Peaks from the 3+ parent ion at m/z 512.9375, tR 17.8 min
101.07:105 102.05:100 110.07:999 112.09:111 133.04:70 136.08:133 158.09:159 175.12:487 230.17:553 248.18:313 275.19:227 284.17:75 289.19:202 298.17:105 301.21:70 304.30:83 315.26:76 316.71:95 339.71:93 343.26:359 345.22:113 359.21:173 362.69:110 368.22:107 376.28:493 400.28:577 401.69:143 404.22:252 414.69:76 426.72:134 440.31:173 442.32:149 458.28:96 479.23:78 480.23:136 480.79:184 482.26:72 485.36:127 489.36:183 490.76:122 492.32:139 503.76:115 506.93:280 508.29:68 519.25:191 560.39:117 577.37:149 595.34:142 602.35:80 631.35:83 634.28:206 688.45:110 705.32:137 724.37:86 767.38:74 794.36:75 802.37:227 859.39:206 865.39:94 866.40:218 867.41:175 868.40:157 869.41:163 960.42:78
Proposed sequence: (tmt)-LPHTGPADDGATR
Match confidence: very high
Chemical formula: C62[13C]4H106N19[15N]O22
Precursor error: +0.8 ppm
Intensity explained: 48%
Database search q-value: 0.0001
Species: Rattus norvegicus
Neutral mass: 1535.791 Da
Order not fixed by the main ion series: G10-T12
Interpreted peaks: 110.07 -> imm. H, 112.09 -> imm. R-NH3, 158.09 -> y1-NH3+, 175.12 -> y1+, 230.17 -> tag ion, 289.19 -> b3++, 315.26 -> a1+, 339.71 -> b4++, 343.26 -> b1+, 359.21 -> b5-H2O++, 368.22 -> b5++, 401.69 -> y8++, 404.22 -> y4+, 440.31 -> b2+, 506.93 -> parent-H2O+++, 519.25 -> y5+, 577.37 -> b3+, 634.28 -> y6+, 705.32 -> y7+, 802.37 -> y8+, 859.39 -> y9+, 960.42 -> y10+

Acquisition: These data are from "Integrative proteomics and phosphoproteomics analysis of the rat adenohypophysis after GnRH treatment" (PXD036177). Source organism: Rattus norvegicus. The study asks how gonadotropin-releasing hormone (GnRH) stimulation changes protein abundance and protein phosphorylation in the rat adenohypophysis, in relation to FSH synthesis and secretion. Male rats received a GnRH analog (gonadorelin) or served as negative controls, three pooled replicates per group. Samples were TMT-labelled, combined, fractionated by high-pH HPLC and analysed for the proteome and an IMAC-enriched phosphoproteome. Digest: trypsin. Acquisition details: instrument Q Exactive HF, fragmentation HCD.